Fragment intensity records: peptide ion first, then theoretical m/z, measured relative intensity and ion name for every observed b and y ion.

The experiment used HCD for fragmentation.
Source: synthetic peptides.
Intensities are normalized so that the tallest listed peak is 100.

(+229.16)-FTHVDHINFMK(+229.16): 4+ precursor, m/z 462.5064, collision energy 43
308.176; 22% b3^2
322.838; 4% b6^3
357.710; 4% b4^2
376.276; 100% y1
377.239; 23% b1
398.547; 3% b8^3
415.224; 45% b5^2
478.286; 33% b2
483.753; 40% b6^2
507.316; 36% y2
540.295; 2% b7^2
615.345; 28% b3
654.385; 8% y3
714.414; 13% b4
768.428; 4% y4
829.441; 36% b5

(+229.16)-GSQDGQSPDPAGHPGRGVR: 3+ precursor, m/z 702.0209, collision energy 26
175.119; 13% y1
287.192; 2% b1
321.196; 4% y6^2
331.209; 3% y3
374.224; 4% b2
389.725; 3% y7^2
418.236; 3% y8^2
453.754; 3% y9^2
502.282; 100% b3
608.321; 1% y12^2
617.309; 16% b4
641.384; 7% y6
674.331; 6% b5

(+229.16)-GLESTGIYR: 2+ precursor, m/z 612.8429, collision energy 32
175.119; 100% y1
529.318; 33% b3
696.367; 33% y6
774.419; 67% b6
887.504; 100% b7
1050.567; 33% b8

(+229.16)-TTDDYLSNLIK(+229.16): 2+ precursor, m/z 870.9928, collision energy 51
331.218; 25% b1
376.276; 26% y1
432.266; 7% b2
489.360; 7% y2
547.292; 38% b3
602.444; 3% y3
662.319; 100% b4
716.487; 1% y4
825.383; 20% b5
938.467; 6% b6
1025.499; 2% b7
1139.542; 2% b8

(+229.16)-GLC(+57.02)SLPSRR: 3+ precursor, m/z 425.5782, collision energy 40
166.114; 2% y2^2
175.119; 100% y1
209.630; 1% y3^2
258.156; 26% y4^2
287.192; 49% b1
314.698; 3% y5^2
331.220; 2% y2
358.214; 11% y6^2
400.276; 79% b2
418.252; 5% y3
494.771; 3% y8^2
515.305; 32% y4
550.808; 3% b8^2
560.306; 79% b3
647.338; 41% b4
715.421; 3% y6
760.422; 4% b5
875.452; 2% y7

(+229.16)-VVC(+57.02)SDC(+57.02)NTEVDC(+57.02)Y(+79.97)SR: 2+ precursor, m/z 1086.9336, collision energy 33
175.119; 27% y1
262.151; 11% y2
329.239; 91% b1
428.307; 63% b2
505.181; 10% y3
588.338; 21% b3
665.211; 100% y4
675.370; 12% b4
780.238; 31% y5
790.397; 77% b5
879.307; 20% y6
950.427; 7% b6
1064.470; 21% b7
1109.397; 11% y8
1165.518; 14% b8
1294.561; 27% b9
1383.470; 30% y10
1393.629; 17% b10
1498.497; 9% y11
1508.656; 38% b11
1585.529; 9% y12
1668.687; 7% b12
1745.560; 15% y13
1844.629; 19% y14

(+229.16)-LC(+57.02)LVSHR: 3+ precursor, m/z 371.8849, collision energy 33
156.593; 4% y2^2
175.119; 39% y1
200.109; 7% y3^2
249.643; 3% y4^2
312.178; 11% y2
343.254; 32% b1
399.210; 95% y3
498.278; 35% y4
503.285; 100% b2
611.362; 4% y5
616.369; 31% b3
715.437; 2% b4
771.393; 1% y6

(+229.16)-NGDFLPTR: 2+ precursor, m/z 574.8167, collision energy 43
175.119; 85% y1
276.167; 3% y2
344.213; 12% b1
373.219; 23% y3
401.235; 9% b2
486.303; 6% y4
516.262; 100% b3
633.372; 43% y5
663.330; 48% b4
776.414; 17% b5
805.420; 4% y7

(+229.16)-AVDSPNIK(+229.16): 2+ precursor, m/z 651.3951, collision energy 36
301.207; 30% b1
376.276; 47% y1
400.276; 15% b2
489.360; 8% y2
515.303; 100% b3
602.335; 34% b4
700.456; 38% y4
787.488; 63% y5
813.430; 10% b6
902.514; 24% y6
926.514; 8% b7
1001.583; 10% y7

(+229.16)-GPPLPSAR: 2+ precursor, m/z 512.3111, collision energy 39
175.119; 48% y1
246.156; 4% y2
287.192; 45% b1
369.219; 13% y7^2
384.244; 17% b2
430.241; 20% y4
481.297; 3% b3
543.325; 3% y5
594.381; 100% b4
640.378; 14% y6
737.430; 37% y7
778.466; 13% b6
849.503; 16% b7

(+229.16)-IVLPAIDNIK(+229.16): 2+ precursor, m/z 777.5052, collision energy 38
343.254; 77% b1
376.276; 64% y1
442.323; 100% b2
489.360; 14% y2
500.305; 5% y7^2
555.407; 69% b3
603.403; 40% y3
606.382; 2% y9^2
652.460; 2% b4
718.430; 21% y4
723.497; 8% b5
831.514; 9% y5
836.581; 3% b6
902.551; 5% y6
951.608; 9% b7
999.604; 67% y7
1065.651; 5% b8
1112.688; 13% y8
1178.735; 4% b9
1211.756; 11% y9

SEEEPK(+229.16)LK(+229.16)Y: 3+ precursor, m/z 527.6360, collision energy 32
182.081; 5% y1
217.082; 21% b2
346.124; 7% b3
475.167; 2% b4
505.344; 4% y4^2
539.339; 12% y2
553.871; 100% y5^2
618.392; 19% y6^2
652.423; 8% y3
682.913; 44% y7^2
700.414; 2% b8^2
747.434; 1% y8^2